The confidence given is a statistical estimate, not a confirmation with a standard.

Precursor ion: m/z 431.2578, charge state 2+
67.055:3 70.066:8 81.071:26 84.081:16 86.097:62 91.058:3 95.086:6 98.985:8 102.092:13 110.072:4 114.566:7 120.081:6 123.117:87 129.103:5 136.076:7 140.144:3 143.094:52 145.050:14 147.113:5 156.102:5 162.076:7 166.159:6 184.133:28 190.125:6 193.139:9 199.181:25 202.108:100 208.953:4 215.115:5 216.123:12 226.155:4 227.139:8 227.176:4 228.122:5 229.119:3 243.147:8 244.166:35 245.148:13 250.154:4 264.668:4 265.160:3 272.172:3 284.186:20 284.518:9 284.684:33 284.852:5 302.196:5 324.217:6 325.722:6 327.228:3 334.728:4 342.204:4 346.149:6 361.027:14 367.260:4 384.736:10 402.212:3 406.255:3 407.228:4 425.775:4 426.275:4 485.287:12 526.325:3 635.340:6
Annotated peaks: y1 +K 147.113, y2 +P 244.166, y3 +Y 407.228, y5 +DL 635.340, b2 +LL 227.176, b3 +D 342.204, y1-H2O 129.103, y2-H2O 226.155, y2-NH3 227.139, a2 199.181, imm(P) 70.066, imm(K-NH3) 84.081, imm(L/I) 86.097, imm(Y) 136.076
Hits:
1. LLDLYPK	98%
Formula: C42H68N8O11
Bond coverage: 5 of 6
Precursor neutral mass: 860.501 Da
Order taken from the database: none

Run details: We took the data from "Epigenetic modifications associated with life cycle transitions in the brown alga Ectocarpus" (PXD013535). The sample comes from Ectocarpus siliculosus. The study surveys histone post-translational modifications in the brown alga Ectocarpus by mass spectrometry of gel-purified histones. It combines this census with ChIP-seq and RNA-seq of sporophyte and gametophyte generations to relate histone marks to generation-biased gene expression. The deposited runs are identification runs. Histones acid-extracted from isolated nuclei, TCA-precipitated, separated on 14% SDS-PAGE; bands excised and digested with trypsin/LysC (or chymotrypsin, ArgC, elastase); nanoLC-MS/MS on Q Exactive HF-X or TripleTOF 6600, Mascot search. Experimental condition: strain: Ec32; material: histones from isolated nuclei; extract: acid-extracted histones, SDS-PAGE gel band, protease digest. The protein sample was treated with trypsin for digestion. Mass spectrometer: Q Exactive HF-X. Fragmentation method: HCD.